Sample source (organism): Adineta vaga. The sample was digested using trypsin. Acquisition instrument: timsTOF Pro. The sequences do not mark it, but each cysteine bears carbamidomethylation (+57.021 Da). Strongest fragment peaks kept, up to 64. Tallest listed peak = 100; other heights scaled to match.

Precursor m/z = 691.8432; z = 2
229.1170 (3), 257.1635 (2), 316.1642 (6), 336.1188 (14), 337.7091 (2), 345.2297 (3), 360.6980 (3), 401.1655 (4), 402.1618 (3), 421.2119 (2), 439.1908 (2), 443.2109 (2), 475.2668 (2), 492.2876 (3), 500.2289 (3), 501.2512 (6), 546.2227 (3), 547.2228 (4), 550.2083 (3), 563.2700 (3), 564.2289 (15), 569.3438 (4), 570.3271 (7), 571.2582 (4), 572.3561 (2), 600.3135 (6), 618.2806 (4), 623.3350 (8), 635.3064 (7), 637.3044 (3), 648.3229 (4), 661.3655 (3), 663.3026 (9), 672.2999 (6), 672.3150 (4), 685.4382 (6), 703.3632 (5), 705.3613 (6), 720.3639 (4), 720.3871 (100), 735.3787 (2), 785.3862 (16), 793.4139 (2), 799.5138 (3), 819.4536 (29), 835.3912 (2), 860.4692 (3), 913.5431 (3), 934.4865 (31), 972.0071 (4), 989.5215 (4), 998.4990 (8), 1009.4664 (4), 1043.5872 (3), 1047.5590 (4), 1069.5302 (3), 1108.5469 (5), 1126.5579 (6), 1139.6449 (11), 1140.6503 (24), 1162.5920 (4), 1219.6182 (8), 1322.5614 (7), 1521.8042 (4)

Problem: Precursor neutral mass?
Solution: A neutral mass of 1381.672 Da follows from (m/z − 1.00728) × 2.

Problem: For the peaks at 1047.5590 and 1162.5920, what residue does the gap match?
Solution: The match is aspartate (D): gap 115.0330, residue mass 115.0269.

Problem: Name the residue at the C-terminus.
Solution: Arginine, symbol R.

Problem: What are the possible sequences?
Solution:
#1 YGDLDVPMFAVR | very high, 99%

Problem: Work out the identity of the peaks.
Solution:
345.23,y3
492.29,y4
623.34,y5
720.39,y6
360.70,y6^2
819.45,y7
934.49,y8
1047.56,y9
1162.59,y10
1219.62,y11
336.12,b3
564.23,b5
663.30,b6
257.16,y2-NH3
475.27,y4-NH3
703.36,y6-NH3
546.22,b5-H2O
635.31,a6
229.12,internal-DL
401.17,internal-GDLD
443.21,internal-DLDV

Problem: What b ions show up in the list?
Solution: b3, b5 and b6.

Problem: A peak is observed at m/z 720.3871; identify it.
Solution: The annotation at m/z 720.3871 is y6, which stands for the last 6 residues (PMFAVR), charge 1+.